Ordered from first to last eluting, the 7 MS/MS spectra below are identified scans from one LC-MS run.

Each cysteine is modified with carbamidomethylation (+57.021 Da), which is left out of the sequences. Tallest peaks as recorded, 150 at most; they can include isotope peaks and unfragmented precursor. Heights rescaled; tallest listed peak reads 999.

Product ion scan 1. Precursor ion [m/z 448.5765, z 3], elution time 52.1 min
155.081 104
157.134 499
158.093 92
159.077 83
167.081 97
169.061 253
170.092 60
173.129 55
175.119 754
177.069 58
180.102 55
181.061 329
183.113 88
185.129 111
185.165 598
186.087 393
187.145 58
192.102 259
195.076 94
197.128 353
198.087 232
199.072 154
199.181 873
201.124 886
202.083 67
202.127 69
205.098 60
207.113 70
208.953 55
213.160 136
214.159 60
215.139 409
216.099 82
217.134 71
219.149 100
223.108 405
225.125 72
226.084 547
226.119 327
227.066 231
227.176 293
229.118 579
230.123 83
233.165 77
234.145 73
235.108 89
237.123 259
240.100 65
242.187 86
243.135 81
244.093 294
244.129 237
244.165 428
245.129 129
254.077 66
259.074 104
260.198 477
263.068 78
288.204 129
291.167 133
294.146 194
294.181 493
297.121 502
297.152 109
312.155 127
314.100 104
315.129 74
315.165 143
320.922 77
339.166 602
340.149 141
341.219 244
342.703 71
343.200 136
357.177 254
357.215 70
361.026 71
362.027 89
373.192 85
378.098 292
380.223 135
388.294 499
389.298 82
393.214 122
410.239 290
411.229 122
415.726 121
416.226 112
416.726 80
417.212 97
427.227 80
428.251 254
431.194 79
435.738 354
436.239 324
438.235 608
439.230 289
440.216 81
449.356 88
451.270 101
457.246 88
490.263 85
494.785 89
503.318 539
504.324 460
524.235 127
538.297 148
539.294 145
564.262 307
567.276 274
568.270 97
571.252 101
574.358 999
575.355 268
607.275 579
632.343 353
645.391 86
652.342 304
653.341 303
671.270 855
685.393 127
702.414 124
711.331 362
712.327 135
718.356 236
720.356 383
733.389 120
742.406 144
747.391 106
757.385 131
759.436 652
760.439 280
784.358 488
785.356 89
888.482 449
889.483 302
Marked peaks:
260.198 → y2
388.294 → y3
503.318 → y4
574.358 → y5
702.414 → y6
759.436 → y7
380.223 → y7 2+
888.482 → y8
244.093 → b2
357.177 → b3
242.187 → y2-H2O
685.393 → y6-NH3
342.703 → y6-H2O 2+
343.200 → y6-NH3 2+
742.406 → y7-NH3
435.738 → y8-H2O 2+
226.084 → b2-H2O
227.066 → b2-NH3
339.166 → b3-H2O
340.149 → b3-NH3
438.235 → b4-H2O
567.276 → b5-H2O
568.270 → b5-NH3
216.099 → a2
297.121 → int. EGQ-H2O
315.129 → int. EGQ
315.165 → int. ADK
357.215 → int. DKL
428.251 → int. ADKL
389.298 → y3 iso1
436.239 → y8-H2O 2+ iso1
760.439 → y7 iso1
889.483 → y8 iso1
Interpretation: QDLVEGQADKLK, 0.99
Theoretical neutral mass: 1342.7092 Da
Error: -1.2 ppm
Intensity explained: 32%
Order not fixed by the main ion series: Q1-D2, L11-K12

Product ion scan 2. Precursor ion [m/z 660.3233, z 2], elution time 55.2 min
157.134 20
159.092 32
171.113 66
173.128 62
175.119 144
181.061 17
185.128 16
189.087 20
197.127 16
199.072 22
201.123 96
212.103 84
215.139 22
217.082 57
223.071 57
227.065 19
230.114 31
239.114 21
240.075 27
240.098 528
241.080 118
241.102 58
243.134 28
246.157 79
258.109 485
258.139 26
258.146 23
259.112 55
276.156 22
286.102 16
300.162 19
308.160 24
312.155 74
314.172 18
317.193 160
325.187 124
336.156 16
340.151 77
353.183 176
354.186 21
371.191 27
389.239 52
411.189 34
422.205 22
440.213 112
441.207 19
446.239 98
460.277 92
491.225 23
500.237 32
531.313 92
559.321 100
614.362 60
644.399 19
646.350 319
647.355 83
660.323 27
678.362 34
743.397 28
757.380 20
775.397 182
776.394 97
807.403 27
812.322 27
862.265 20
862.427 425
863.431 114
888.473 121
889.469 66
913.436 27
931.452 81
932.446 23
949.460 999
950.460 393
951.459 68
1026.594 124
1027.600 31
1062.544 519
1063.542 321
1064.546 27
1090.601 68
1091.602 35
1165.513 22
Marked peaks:
175.119 → y1
246.157 → y2
317.193 → y3
446.239 → y4
559.321 → y5
646.350 → y6
775.397 → y7
862.427 → y8
949.460 → y9
1062.544 → y10
258.109 → b2
371.191 → b3
757.380 → y7-H2O
931.452 → y9-H2O
240.098 → b2-H2O
241.080 → b2-NH3
353.183 → b3-H2O
440.213 → b4-H2O
230.114 → a2
660.323 → parent 2+
173.128 → int. IS-CO
189.087 → int. SE-CO
199.072 → int. SE-H2O
201.123 → int. IS
215.139 → int. LE-CO
217.082 → int. SE
243.134 → int. LE
314.172 → int. LEA
241.102 → b2-H2O iso1
259.112 → b2 iso1
354.186 → b3-H2O iso1
647.355 → y6 iso1
776.394 → y7 iso1
863.431 → y8 iso1
950.460 → y9 iso1
951.459 → y9 iso2
1063.542 → y10 iso1
1064.546 → y10 iso2
Interpretation: EQISSESLEAAR, 0.99
Theoretical neutral mass: 1318.6365 Da
Error: -3.4 ppm
Intensity explained: 77%
Order not fixed by the main ion series: E1-Q2

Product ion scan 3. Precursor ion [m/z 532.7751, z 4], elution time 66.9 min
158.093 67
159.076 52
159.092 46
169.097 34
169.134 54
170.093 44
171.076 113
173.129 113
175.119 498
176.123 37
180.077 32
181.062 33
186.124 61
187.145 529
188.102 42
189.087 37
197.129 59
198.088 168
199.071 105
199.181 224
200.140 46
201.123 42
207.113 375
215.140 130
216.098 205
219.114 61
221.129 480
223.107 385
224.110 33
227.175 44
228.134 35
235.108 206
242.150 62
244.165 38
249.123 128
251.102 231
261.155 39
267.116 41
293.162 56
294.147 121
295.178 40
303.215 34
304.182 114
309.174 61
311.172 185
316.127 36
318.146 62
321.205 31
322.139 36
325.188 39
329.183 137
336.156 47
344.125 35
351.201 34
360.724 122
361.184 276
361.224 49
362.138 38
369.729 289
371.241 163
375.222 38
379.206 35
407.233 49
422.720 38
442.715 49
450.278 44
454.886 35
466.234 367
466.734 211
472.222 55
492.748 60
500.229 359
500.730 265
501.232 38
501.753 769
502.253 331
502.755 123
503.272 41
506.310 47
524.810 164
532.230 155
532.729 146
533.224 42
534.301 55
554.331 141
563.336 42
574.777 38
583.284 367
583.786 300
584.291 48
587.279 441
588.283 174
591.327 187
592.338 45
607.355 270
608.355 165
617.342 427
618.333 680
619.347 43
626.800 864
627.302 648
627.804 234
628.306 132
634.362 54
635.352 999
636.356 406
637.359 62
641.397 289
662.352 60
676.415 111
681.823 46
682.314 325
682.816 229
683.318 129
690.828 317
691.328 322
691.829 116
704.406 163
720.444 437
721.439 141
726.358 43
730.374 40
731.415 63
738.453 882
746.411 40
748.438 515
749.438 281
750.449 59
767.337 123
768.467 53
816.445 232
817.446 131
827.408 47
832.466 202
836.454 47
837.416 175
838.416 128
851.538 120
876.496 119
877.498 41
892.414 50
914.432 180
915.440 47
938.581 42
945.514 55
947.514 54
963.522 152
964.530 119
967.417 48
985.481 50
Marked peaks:
175.119 → y1
361.184 → y3
587.279 → y5
294.147 → y5 2+
422.720 → y7 2+
466.234 → y8 2+
501.753 → y9 2+
583.284 → y10 2+
626.800 → y11 2+
690.828 → y12 2+
215.140 → b2
371.241 → b3
186.124 → b3 2+
635.352 → b5
748.438 → b6
876.496 → b7
963.522 → b8
158.093 → y1-NH3
726.358 → y6-NH3
827.408 → y7-NH3
914.432 → y8-NH3
492.748 → y9-H2O 2+
681.823 → y12-H2O 2+
682.314 → y12-NH3 2+
197.129 → b2-H2O
617.342 → b5-H2O
309.174 → b5-H2O 2+
731.415 → b6-NH3
945.514 → b8-H2O
187.145 → a2
607.355 → a5
720.444 → a6
159.076 → int. AS
171.076 → int. ST-H2O
188.102 → int. QS-CO
189.087 → int. ST
198.088 → int. QS-H2O
207.113 → int. YA-CO
216.098 → int. QS
223.107 → int. SY-CO
235.108 → int. YA
242.150 → int. IQ
251.102 → int. SY
311.172 → int. IQS-H2O
322.139 → int. SYA
329.183 → int. IQS
534.301 → int. IRYT
176.123 → y1 iso1
224.110 → int. SY-CO iso1
466.734 → y8 2+ iso1
502.253 → y9 2+ iso1
502.755 → y9 2+ iso2
583.786 → y10 2+ iso1
584.291 → y10 2+ iso2
588.283 → y5 iso1
608.355 → a5 iso1
627.302 → y11 2+ iso1
627.804 → y11 2+ iso2
628.306 → y11 2+ iso3
636.356 → b5 iso1
637.359 → b5 iso2
682.816 → y12-NH3 2+ iso1
683.318 → y12-NH3 2+ iso2
691.328 → y12 2+ iso1
691.829 → y12 2+ iso2
749.438 → b6 iso1
877.498 → b7 iso1
915.440 → y8-NH3 iso1
964.530 → b8 iso1
Interpretation: TIRYTIQSYASTRPEGER, 0.99
Theoretical neutral mass: 2127.0709 Da
Error: +0.2 ppm
Intensity explained: 64%
Order not fixed by the main ion series: T1-I2, Y4-T5, T12-R13, P14-E15, G16-E17

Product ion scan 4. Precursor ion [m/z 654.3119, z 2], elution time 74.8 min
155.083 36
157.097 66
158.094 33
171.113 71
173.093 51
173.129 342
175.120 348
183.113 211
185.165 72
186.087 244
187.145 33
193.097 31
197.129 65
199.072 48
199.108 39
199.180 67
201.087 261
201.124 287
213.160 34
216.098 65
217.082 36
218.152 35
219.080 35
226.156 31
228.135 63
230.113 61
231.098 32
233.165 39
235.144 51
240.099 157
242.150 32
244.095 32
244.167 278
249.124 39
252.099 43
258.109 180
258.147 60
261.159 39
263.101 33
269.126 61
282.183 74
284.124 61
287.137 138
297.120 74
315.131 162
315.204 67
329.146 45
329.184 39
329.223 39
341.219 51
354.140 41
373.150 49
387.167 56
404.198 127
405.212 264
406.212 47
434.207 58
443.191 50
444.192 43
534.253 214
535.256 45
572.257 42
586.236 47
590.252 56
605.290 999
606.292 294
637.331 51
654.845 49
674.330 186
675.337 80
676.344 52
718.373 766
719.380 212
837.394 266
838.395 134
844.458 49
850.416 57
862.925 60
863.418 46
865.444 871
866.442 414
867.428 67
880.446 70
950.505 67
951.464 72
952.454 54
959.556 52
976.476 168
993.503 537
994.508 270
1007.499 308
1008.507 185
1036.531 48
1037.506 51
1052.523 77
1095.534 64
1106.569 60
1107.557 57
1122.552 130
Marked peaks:
175.120 → y1
405.212 → y3
534.253 → y4
605.290 → y5
718.373 → y6
865.444 → y7
993.503 → y8
1122.552 → y9
186.087 → b3
315.131 → b4
443.191 → b5
590.252 → b6
287.137 → y2-NH3
976.476 → y8-NH3
297.120 → b4-H2O
572.257 → b6-H2O
158.094 → a3
173.093 → int. AE-CO
201.087 → int. AE
230.113 → int. EQ-CO
231.098 → int. ET
233.165 → int. FI-CO
240.099 → int. EQ-H2O
258.109 → int. EQ
261.159 → int. FI
329.146 → int. AEQ
406.212 → y3 iso1
535.256 → y4 iso1
606.292 → y5 iso1
719.380 → y6 iso1
866.442 → y7 iso1
994.508 → y8 iso1
Interpretation: GGAEQFIAETER, 0.99
Theoretical neutral mass: 1306.6153 Da
Error: -4.7 ppm
Intensity explained: 58%
Order not fixed by the main ion series: G1-A3, T10-E11

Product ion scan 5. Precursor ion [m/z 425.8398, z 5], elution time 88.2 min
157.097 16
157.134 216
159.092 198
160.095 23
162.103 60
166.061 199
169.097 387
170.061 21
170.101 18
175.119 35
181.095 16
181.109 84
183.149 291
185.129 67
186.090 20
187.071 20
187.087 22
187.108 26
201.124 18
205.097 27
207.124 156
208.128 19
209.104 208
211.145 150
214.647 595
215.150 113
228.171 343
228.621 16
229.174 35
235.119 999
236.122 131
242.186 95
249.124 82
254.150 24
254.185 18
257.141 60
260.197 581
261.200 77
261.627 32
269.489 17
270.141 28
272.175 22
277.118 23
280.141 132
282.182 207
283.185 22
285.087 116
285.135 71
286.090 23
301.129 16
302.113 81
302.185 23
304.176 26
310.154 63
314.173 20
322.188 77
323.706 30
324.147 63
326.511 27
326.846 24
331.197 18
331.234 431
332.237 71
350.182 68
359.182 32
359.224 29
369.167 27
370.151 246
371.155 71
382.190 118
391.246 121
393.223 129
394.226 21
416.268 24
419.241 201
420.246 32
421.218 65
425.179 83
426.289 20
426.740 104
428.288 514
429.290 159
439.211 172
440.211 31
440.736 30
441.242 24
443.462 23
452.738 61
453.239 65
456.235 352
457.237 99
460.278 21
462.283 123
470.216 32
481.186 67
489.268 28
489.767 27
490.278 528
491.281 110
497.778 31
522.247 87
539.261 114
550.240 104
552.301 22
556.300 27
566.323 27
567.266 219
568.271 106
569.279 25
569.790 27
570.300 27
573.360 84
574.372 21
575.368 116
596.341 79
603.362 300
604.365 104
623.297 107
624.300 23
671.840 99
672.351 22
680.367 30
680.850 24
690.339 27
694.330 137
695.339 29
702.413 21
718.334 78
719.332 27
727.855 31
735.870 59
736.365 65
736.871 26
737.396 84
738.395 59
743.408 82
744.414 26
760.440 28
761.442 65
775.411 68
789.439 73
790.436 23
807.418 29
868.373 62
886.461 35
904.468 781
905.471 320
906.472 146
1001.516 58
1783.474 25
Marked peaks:
260.197 → y2
331.234 → y3
428.288 → y4
214.647 → y4 2+
760.440 → y7
497.778 → y9 2+
228.171 → b2
323.706 → b6 2+
359.224 → b7 2+
566.323 → b10 2+
242.186 → y2-H2O
596.341 → y6-NH3
743.408 → y7-NH3
440.736 → y8-NH3 2+
489.268 → y9-NH3 2+
211.145 → b2-NH3
280.141 → int. AHA
282.182 → int. PIA
322.188 → int. IAH
382.190 → int. PHF
393.223 → int. IAHA
419.241 → int. PIAH
439.211 → int. PHFG
470.216 → int. HFGQ
490.278 → int. PIAHA
567.266 → int. PHFGQ
603.362 → int. PIAHAI
159.092 → W immonium
160.095 → W immonium iso1
215.150 → y4 2+ iso1
229.174 → b2 iso1
261.200 → y2 iso1
283.185 → int. PIA iso1
332.237 → y3 iso1
394.226 → int. IAHA iso1
420.246 → int. PIAH iso1
429.290 → y4 iso1
440.211 → int. PHFG iso1
441.242 → y8-NH3 2+ iso1
489.767 → y9-NH3 2+ iso1
491.281 → int. PIAHA iso1
568.271 → int. PHFGQ iso1
569.279 → int. PHFGQ iso2
604.365 → int. PIAHAI iso1
744.414 → y7-NH3 iso1
Interpretation: VKPIAHAIWDPHFGQPAIK, 0.90
Theoretical neutral mass: 2124.1633 Da
Error: -0.3 ppm
Intensity explained: 42%
Order not fixed by the main ion series: V1-K2, P3-H6, I8-D10, P11-H12, F13-Q15, I18-K19

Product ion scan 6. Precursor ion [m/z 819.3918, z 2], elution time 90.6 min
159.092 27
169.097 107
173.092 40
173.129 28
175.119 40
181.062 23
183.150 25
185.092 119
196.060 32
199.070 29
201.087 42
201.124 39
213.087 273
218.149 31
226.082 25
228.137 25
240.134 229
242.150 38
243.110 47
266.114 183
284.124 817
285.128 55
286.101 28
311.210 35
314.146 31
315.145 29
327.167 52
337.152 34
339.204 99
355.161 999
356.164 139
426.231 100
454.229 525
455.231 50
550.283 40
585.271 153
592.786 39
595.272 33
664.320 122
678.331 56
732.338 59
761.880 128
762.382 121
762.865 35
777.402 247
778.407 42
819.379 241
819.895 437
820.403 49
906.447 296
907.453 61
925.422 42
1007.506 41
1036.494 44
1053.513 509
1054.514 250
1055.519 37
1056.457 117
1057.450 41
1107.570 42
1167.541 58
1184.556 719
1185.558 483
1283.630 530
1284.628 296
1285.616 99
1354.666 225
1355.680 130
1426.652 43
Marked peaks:
550.283 → y4
664.320 → y5
777.402 → y6
906.447 → y7
1053.513 → y8
1184.556 → y9
592.786 → y9 2+
1283.630 → y10
1354.666 → y11
761.880 → y13 2+
213.087 → b2
284.124 → b3
355.161 → b4
454.229 → b5
585.271 → b6
732.338 → b7
1036.494 → y8-NH3
1167.541 → y9-NH3
266.114 → b3-H2O
337.152 → b4-H2O
185.092 → a2
327.167 → a4
169.097 → int. PA
240.134 → int. PAA
242.150 → int. AAV
339.204 → int. PAAV
285.128 → b3 iso1
356.164 → b4 iso1
455.231 → b5 iso1
762.382 → y13 2+ iso1
778.407 → y6 iso1
907.453 → y7 iso1
1054.514 → y8 iso1
1055.519 → y8 iso2
1185.558 → y9 iso1
1284.628 → y10 iso1
1355.680 → y11 iso1
Interpretation: DPAAVMFEINSCRK, 0.99
Theoretical neutral mass: 1636.7701 Da
Error: -0.7 ppm
Intensity explained: 81%
Order not fixed by the main ion series: S11-K14

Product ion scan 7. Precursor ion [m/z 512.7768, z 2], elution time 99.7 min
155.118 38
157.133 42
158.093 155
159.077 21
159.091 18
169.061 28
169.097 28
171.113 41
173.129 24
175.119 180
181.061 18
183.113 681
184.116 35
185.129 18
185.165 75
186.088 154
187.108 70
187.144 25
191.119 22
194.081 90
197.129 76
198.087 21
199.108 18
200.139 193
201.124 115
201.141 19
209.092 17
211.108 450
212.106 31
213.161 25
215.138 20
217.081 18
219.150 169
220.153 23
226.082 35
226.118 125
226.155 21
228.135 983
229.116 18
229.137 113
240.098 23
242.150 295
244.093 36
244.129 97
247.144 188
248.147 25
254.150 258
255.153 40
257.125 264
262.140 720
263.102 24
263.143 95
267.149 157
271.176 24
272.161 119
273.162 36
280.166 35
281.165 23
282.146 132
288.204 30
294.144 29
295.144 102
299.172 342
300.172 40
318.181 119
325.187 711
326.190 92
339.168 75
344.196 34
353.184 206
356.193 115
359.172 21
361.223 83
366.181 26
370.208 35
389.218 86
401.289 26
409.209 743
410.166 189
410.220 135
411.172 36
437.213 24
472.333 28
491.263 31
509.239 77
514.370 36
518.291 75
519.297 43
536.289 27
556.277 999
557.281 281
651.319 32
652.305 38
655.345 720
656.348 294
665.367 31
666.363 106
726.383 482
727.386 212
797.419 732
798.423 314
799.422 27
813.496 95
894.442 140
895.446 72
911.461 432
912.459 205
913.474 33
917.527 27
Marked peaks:
262.140 → y2
409.209 → y3
556.277 → y4
655.345 → y5
726.383 → y6
797.419 → y7
911.461 → y8
228.135 → b2
299.172 → b3
370.208 → b4
244.129 → y2-H2O
894.442 → y8-NH3
211.108 → b2-NH3
282.146 → b3-NH3
353.184 → b4-NH3
200.139 → a2
271.176 → a3
158.093 → int. NA-CO
171.113 → int. AV
186.088 → int. NA
219.150 → int. VF-CO
242.150 → int. AAV
247.144 → int. VF
257.125 → int. NAA
263.102 → int. FD
267.149 → int. FF-CO
295.144 → int. FF
318.181 → int. AVF
356.193 → int. NAAV
389.218 → int. AAVF
509.239 → int. VFFD
201.141 → a2 iso1
220.153 → int. VF-CO iso1
229.137 → b2 iso1
248.147 → int. VF iso1
263.143 → y2 iso1
300.172 → b3 iso1
557.281 → y4 iso1
656.348 → y5 iso1
727.386 → y6 iso1
798.423 → y7 iso1
799.422 → y7 iso2
895.446 → y8-NH3 iso1
912.459 → y8 iso1
Interpretation: LNAAVFFDK, 0.99
Theoretical neutral mass: 1023.5389 Da
Error: +0.1 ppm
Intensity explained: 71%
Order not fixed by the main ion series: D8-K9

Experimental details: The peptides result from digestion with trypsin. Acquisition was done on Q Exactive.